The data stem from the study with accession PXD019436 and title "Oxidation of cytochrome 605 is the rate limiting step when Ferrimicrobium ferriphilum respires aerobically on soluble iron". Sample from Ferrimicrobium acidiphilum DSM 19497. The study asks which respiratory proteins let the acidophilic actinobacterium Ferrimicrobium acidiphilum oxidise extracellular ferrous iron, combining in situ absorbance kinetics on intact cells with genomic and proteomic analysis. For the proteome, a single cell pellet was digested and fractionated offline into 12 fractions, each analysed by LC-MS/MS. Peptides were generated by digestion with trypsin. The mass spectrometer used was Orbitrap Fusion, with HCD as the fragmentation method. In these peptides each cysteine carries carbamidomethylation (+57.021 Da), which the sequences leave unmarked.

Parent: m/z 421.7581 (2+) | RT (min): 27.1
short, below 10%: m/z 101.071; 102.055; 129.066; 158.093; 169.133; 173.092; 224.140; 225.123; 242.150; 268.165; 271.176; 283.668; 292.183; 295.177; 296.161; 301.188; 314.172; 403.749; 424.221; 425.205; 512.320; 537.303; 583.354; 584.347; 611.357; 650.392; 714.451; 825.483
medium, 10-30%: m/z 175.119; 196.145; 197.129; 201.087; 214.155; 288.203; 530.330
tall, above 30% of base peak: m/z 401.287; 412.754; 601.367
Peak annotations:
175.119  y1 +R
288.203  y2 +L
401.287  y3 +L
530.330  y4 +E
601.367  y5 +A
301.188  y5²⁺
714.451  y6 +I
242.150  b2 +QI
158.093  y1-NH3
271.176  y2-NH3
512.320  y4-H2O
583.354  y5-H2O
292.183  y5-H2O²⁺
224.140  b2-H2O
225.123  b2-NH3
295.177  b3-H2O
296.161  b3-NH3
424.221  b4-H2O
425.205  b4-NH3
537.303  b5-H2O
650.392  b6-H2O
101.071  a1
214.155  a2
412.754  precursor-H2O²⁺
173.092  internal AE-CO
201.087  internal AE
314.172  internal IAE
102.055  imm(E)
Candidate sequences:
  QIAELLR: 99%
PTMs: none | Calculated mass: 841.5022 Da | Precursor error: -0.6 ppm | Intensity explained: 84% | Bond coverage: 6 of 6 | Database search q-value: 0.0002 | Taxon: Ferrimicrobium acidiphilum